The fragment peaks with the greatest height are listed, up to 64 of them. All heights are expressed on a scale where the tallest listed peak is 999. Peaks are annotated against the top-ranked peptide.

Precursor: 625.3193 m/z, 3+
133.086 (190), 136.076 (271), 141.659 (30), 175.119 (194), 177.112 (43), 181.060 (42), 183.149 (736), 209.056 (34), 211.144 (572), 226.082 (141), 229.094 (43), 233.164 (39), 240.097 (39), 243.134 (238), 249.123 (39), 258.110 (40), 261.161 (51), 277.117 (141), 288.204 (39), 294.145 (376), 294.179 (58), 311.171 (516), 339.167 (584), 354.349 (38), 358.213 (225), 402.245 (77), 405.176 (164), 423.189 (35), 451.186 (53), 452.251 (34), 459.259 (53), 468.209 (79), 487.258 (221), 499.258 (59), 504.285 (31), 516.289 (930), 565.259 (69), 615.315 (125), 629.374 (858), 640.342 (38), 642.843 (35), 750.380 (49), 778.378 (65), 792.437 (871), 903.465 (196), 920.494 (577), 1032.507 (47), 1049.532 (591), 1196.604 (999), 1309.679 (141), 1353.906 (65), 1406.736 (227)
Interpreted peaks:
y1 +R: 175.119
y2 +L: 288.204
y3 +N: 402.245
y4 +N: 516.289
y5 +I: 629.374
y6 +Y: 792.437
y7 +Q: 920.494
y8 +E: 1049.532
y9 +F: 1196.604
y10 +L: 1309.679
y11 +P: 1406.736
b2 +[-17.0265]-QN: 226.082
b3 +L: 339.167
b4 +E: 468.209
b5 +P: 565.259
y4-NH3: 499.258
y7-NH3: 903.465
y8-NH3: 1032.507
b2-NH3: 209.056
b4-NH3: 451.186
a3: 311.171
internal PL-CO: 183.149
internal PL: 211.144
internal NN: 229.094
internal LF-CO: 233.164
internal EQ-H2O: 240.097
internal LE: 243.134
internal FE-CO: 249.123
internal EQ: 258.110
internal LF: 261.161
internal FE: 277.117
internal PLF: 358.213
internal FEQ: 405.176
internal EPLF: 487.258
internal PLFEQ: 615.315
internal PLFEQY: 778.378
imm(Y): 136.076
Match: [-17.0265]-QNLEPLFEQYINNLR
Probability correct: 99%
Could also be: none
Molecular formula: C85H128N22O26 | Error: -0.5 ppm | Bond coverage: 13 of 14 | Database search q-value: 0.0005

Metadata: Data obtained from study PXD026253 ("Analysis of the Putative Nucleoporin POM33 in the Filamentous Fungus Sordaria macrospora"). The sample comes from Sordaria macrospora. The sample: material: mycelium; medium: biomalt maize medium (BMM), liquid; time: 3 days growth; extract: anti-TagRFP-T pulldown, in-gel tryptic digest. Enzymatic digestion was performed using trypsin. Analysis was carried out on Q Exactive HF. These are deconvoluted peaks, so an ion of higher charge, the precursor included, can appear at its 1+ m/z.